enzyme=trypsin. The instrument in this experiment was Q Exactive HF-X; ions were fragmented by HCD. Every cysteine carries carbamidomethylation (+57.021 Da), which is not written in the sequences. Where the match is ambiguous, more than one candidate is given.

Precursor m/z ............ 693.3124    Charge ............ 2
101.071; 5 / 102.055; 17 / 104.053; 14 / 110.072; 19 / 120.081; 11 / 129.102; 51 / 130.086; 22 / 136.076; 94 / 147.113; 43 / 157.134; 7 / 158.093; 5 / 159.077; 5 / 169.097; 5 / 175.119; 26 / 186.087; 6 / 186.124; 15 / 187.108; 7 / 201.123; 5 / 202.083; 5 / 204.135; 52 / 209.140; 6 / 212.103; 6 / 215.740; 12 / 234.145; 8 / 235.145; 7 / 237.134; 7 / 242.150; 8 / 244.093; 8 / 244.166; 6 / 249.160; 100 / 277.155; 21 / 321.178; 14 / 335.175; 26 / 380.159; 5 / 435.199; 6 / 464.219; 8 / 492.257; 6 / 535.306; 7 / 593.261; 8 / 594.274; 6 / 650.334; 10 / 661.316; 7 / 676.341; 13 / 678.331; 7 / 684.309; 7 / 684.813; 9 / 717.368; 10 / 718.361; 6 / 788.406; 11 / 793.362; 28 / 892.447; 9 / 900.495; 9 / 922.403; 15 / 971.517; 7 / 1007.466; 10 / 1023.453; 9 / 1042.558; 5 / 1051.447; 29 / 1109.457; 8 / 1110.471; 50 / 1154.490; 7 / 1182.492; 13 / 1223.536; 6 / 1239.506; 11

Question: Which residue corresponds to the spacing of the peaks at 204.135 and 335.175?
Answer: A residue mass of 131.040, that of methionine (M), matches the observed gap of 131.040.

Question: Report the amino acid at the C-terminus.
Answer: Lysine [K].

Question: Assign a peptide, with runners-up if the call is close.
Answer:
1. RATYWDEEMGK (confidence 99%)

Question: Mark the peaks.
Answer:
* 102.055 = Imm-E
* 104.053 = Imm-M
* 129.102 = y1-H2O
* 130.086 = y1-NH3
* 136.076 = Imm-Y
* 147.113 = y1
* 186.124 = y2-H2O
* 187.108 = y2-NH3
* 204.135 = y2
* 335.175 = y3
* 464.219 = y4
* 492.257 = b4
* 593.261 = y5
* 661.316 = b5-NH3
* 678.331 = b5
* 684.309 = parent-H2O²⁺
* 684.813 = parent-H2O²⁺ 13C
* 793.362 = b6
* 922.403 = b7
* 1023.453 = a8
* 1051.447 = b8
* 1154.490 = a9
* 1182.492 = b9
* 1239.506 = b10

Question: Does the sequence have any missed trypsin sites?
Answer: Yes: after R1 (1 in all).